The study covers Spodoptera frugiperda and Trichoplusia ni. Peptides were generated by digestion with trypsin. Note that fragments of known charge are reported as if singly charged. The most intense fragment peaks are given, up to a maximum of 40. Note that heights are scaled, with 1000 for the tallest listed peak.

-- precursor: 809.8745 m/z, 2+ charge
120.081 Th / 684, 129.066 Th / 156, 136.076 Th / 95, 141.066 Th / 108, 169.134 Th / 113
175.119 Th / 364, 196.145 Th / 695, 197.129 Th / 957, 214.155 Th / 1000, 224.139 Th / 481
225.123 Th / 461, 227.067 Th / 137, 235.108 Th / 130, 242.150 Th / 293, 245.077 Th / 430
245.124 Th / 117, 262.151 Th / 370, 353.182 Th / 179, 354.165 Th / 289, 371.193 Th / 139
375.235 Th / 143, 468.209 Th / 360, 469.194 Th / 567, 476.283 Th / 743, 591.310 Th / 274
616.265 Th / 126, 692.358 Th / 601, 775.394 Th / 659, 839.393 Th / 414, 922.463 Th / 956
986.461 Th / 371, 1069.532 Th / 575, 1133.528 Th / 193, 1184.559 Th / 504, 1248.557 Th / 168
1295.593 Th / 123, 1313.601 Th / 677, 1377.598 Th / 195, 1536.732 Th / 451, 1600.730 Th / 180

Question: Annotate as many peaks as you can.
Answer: Imm-F at 120.081; y1 at 175.119; a2 at 214.155; b2-H2O at 224.139; b2-NH3 at 225.123; int(ED-H2O) at 227.067; b2 at 242.150; int(ED) at 245.077; y2-NH3 at 245.124; y2 at 262.151; b3-H2O at 353.182; b3-NH3 at 354.165; b3 at 371.193; y3 at 375.235; b4-H2O at 468.209; b4-NH3 at 469.194; y4 at 476.283; y5 at 591.310; b5-NH3 at 616.265; y6 at 692.358; y7-CH4SO at 775.394; y7 at 839.393; y8-CH4SO at 922.463; y8 at 986.461; y9-CH4SO at 1069.532; y9 at 1133.528; y10-CH4SO at 1184.559; y10 at 1248.557; y11-CH4SO at 1313.601; y11 at 1377.598

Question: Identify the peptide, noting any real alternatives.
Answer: QLEDFFM[Oxidation]TDTISR 0.99